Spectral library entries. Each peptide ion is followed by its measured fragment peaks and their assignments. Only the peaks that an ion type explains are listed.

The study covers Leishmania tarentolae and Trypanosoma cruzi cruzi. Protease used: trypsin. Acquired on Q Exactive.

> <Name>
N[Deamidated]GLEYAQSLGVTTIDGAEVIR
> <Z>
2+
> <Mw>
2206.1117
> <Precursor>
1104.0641
|Product m/z|Relative intensity %|label|
|-----|-----|-----|
|1792.930|11|y(17)|
|1629.883|30|y(16)|
|1558.841|27|y(15)|
|1541.818|10|y(15)-NH3|
|1430.784|54|y(14)|
|1343.752|32|y(13)|
|1230.669|100|y(12)|
|1173.651|20|y(11)|
|1074.579|60|y(10)|
|973.532|22|y(9)|
|959.446|6|b(9)-H2O|
|872.478|10|y(8)|
|864.378|8|b(8)|
|846.367|6|b(8)-H2O|
|777.333|9|b(7)|
|759.402|21|y(7)|
|649.282|13|b(6)|
|644.371|51|y(6)|
|631.275|7|b(6)-H2O|
|621.283|9|a(6)|
|578.244|21|b(5)|
|550.250|8|a(5)|
|516.315|5|y(4)|
|415.182|20|b(4)|
|397.173|5|b(4)-H2O|
|387.270|7|y(3)|
|288.202|6|y(2)|
|286.138|9|b(3)|
|258.145|7|a(3)|
|243.134|5|int(LE)|
|175.119|13|y(1)|
Confidence: confident, 98%

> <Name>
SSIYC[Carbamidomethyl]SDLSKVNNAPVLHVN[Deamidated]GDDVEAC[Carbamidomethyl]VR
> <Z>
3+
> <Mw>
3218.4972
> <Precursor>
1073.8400
|Product m/z|Relative intensity %|label|
|-----|-----|-----|
|1718.803|13|b(16)-NH3|
|1539.712|24|b(14)|
|1466.669|14|y(26)^2|
|1385.156|23|y(25)^2|
|1371.599|31|y(12)|
|1305.136|26|y(24)^2|
|1234.539|64|y(11)|
|1147.564|30|y(21)^2|
|1135.467|100|y(10)|
|1104.047|27|y(20)^2|
|1043.025|17|b(19)^2|
|1020.446|51|y(9)|
|990.469|19|y(18)^2|
|848.387|19|y(7)|
|840.904|31|y(15)^2|
|818.881|12|b(15)^2|
|733.368|25|y(6)|
|686.302|41|y(12)^2|
|505.253|14|y(4)|
|451.220|12|b(4)|
|288.155|32|b(3)|
|270.144|25|b(3)-H2O|
|251.151|14|int(LH)|
Confidence: confident, 99%

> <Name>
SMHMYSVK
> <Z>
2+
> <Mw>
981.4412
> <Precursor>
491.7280
|Product m/z|Relative intensity %|label|
|-----|-----|-----|
|764.375|36|y(6)|
|737.269|11|b(6)|
|719.263|12|b(6)-H2O|
|650.237|8|b(5)|
|627.317|44|y(5)|
|496.275|30|y(4)|
|487.179|18|b(4)|
|448.214|8|y(7)^2|
|432.169|15|int(HMY)|
|382.691|92|y(6)^2|
|373.685|7|y(6)-H2O^2|
|356.138|44|b(3)|
|338.127|17|b(3)-H2O|
|333.213|24|y(3)|
|295.111|9|int(MY)|
|269.105|35|int(MH)|
|241.113|9|int(MH-CO)|
|191.085|52|a(2)|
|147.113|80|y(1)|
|130.086|77|y(1)-NH3|
|129.102|60|y(1)-H2O|
|110.071|100|immonium H|
|104.053|12|immonium M|
|84.081|52|immonium K-NH3|
|72.081|50|immonium V|
Confidence: confident, 99%